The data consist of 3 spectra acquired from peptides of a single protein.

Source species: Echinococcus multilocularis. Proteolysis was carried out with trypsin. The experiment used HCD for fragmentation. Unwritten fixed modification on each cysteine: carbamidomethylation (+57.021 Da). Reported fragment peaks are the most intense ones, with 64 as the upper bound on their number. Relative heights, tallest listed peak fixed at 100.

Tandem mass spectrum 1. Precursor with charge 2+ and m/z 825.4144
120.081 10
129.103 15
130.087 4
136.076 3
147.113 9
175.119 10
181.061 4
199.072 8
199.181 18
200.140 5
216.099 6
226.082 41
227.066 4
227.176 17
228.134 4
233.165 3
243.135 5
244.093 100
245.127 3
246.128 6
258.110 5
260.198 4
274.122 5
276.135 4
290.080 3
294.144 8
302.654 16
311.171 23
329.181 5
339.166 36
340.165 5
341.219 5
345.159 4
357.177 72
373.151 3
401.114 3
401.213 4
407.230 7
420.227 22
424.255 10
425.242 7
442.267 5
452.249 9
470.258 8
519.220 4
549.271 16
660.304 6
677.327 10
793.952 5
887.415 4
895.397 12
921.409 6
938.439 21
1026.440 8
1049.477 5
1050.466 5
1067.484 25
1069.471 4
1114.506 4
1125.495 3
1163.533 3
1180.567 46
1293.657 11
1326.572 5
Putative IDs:
1) ENLILENFQECLK, near certain
Ion assignments: [(120.081, "imm(F)"), (129.103, "y1-H2O"), (130.087, "y1-NH3"), (147.113, "y1"), (199.181, "internal-LI-CO"), (200.140, "internal-NL-CO"), (216.099, "a2"), (226.082, "b2-H2O"), (227.066, "b2-NH3"), (227.176, "internal-LI"), (228.134, "internal-NL"), (243.135, "internal-LE"), (244.093, "b2"), (246.128, "internal-CL-CO"), (258.110, "internal-QE"), (260.198, "y2"), (274.122, "internal-CL"), (276.135, "internal-FQ"), (290.080, "internal-EC"), (329.181, "a3"), (339.166, "b3-H2O"), (341.219, "internal-NLI"), (357.177, "b3"), (420.227, "y3"), (442.267, "a4"), (452.249, "b4-H2O"), (470.258, "b4"), (519.220, "internal-ENFQ"), (549.271, "y4"), (660.304, "y5-NH3"), (677.327, "y5"), (921.409, "y7-NH3"), (938.439, "y7"), (1049.477, "y8-H2O"), (1050.466, "y8-NH3"), (1067.484, "y8"), (1163.533, "y9-NH3"), (1180.567, "y9"), (1293.657, "y10")]

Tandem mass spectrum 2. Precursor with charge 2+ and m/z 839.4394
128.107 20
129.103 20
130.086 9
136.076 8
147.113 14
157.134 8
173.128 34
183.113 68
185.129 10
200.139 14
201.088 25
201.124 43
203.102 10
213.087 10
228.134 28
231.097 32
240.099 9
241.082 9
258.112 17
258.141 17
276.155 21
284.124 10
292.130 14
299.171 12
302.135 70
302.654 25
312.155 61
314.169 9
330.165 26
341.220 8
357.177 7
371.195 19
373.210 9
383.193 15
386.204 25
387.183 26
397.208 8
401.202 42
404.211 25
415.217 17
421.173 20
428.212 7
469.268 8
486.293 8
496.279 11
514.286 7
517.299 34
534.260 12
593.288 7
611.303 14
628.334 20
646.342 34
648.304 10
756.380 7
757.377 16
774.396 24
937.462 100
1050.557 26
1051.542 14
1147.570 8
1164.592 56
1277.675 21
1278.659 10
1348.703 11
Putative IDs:
1) VTEALNIYQELQEK, near certain
Ion assignments: [(129.103, "y1-H2O"), (130.086, "y1-NH3"), (136.076, "imm(Y)"), (147.113, "y1"), (157.134, "internal-AL-CO"), (173.128, "a2"), (183.113, "b2-H2O"), (185.129, "internal-AL"), (200.139, "internal-LN-CO"), (201.088, "internal-EA"), (201.124, "b2"), (203.102, "internal-TE-CO"), (213.087, "internal-TE-H2O"), (228.134, "internal-LN"), (231.097, "internal-TE"), (258.141, "y2-H2O"), (276.155, "y2"), (284.124, "internal-TEA-H2O"), (292.130, "internal-YQ"), (299.171, "internal-ALN"), (302.135, "internal-TEA"), (312.155, "b3-H2O"), (314.169, "internal-EAL"), (330.165, "b3"), (341.220, "internal-LNI"), (371.195, "internal-QEL"), (373.210, "a4"), (383.193, "b4-H2O"), (386.204, "y3-H2O"), (387.183, "y3-NH3"), (401.202, "b4"), (404.211, "y3"), (415.217, "internal-TEAL"), (421.173, "internal-YQE"), (428.212, "internal-EALN"), (486.293, "a5"), (496.279, "b5-H2O"), (514.286, "b5"), (517.299, "y4"), (534.260, "internal-IYQE"), (611.303, "b6-NH3"), (628.334, "b6"), (646.342, "y5"), (756.380, "y6-H2O"), (757.377, "y6-NH3"), (774.396, "y6"), (937.462, "y7"), (1050.557, "y8"), (1147.570, "y9-NH3"), (1164.592, "y9"), (1277.675, "y10"), (1348.703, "y11")]

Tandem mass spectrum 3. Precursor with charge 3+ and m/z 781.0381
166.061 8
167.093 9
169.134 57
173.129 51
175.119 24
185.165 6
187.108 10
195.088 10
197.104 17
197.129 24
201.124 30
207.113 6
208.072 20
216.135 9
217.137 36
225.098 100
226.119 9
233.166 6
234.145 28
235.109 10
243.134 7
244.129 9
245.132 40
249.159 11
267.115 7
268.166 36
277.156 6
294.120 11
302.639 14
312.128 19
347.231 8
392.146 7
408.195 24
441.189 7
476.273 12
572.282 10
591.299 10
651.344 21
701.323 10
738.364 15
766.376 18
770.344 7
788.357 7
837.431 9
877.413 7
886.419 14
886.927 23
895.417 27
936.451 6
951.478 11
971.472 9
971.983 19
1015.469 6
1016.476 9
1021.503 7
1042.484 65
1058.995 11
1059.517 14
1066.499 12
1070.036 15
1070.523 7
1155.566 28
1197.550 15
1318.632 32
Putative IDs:
1) SHSFLESLDKMDNVFDELSK, near certain
Ion assignments: [(197.104, "a2"), (216.135, "y2-H2O"), (225.098, "b2"), (234.145, "y2"), (294.120, "b3-H2O"), (312.128, "b3"), (347.231, "y3"), (392.146, "internal-FDE"), (441.189, "b4-H2O"), (476.273, "y4"), (572.282, "b5"), (591.299, "y5"), (701.323, "b6"), (738.364, "y6"), (770.344, "b7-H2O"), (788.357, "b7"), (837.431, "y7"), (951.478, "y8"), (1016.476, "b9"), (1058.995, "y18^2+"), (1066.499, "y9"), (1197.550, "y10")]
Further peaks fit a co-eluting peptide: IMYLFEDYLAER, charge 2, m/z 781.88; its peaks: y1 175.119, b2 245.132, b3 408.195, y5 651.344, y6 766.376, y7 895.417, y8 1042.484, y9 1155.566, y10 1318.632

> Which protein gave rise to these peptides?
Coatomer subunit epsilon (EmuJ_000981700, A0A068YC43).

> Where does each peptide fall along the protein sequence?
ENLILENFQECLK (12-24), VTEALNIYQELQEK (187-200), SHSFLESLDKMDNVFDELSK (272-291).

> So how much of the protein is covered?
47 of 299 residues (16%).